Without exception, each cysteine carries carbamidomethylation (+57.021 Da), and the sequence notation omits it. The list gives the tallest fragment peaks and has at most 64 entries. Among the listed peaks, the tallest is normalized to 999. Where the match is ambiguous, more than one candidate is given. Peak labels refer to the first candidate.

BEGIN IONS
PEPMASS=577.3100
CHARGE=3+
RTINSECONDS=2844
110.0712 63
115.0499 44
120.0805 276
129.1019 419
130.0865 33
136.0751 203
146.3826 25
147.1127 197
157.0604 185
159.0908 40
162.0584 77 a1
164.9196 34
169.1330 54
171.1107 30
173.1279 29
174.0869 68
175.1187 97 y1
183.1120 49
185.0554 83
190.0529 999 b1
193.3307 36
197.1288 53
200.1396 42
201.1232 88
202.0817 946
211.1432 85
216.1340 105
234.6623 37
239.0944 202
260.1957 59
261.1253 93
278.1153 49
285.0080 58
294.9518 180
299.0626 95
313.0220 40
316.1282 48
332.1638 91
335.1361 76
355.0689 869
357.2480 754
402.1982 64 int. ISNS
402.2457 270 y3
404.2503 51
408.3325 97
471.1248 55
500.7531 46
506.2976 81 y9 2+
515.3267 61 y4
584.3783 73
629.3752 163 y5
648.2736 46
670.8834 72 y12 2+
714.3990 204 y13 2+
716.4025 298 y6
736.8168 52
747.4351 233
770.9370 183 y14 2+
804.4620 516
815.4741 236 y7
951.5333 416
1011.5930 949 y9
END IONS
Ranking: {"(ac)-M(ox)ISNSKPVVSNILNR": "fairly confident, 90%"}
Modifications: acetylation on the N-terminus and oxidation on M1 | Calculated mass: 1728.9193 Da | Precursor mass error: -6.4 ppm | Intensity explained: 34% | Bond coverage: 10 of 14 | Precursor neutral mass: 1728.908 Da

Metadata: Biological source: Homo sapiens. The peptide ions were fragmented by HCD.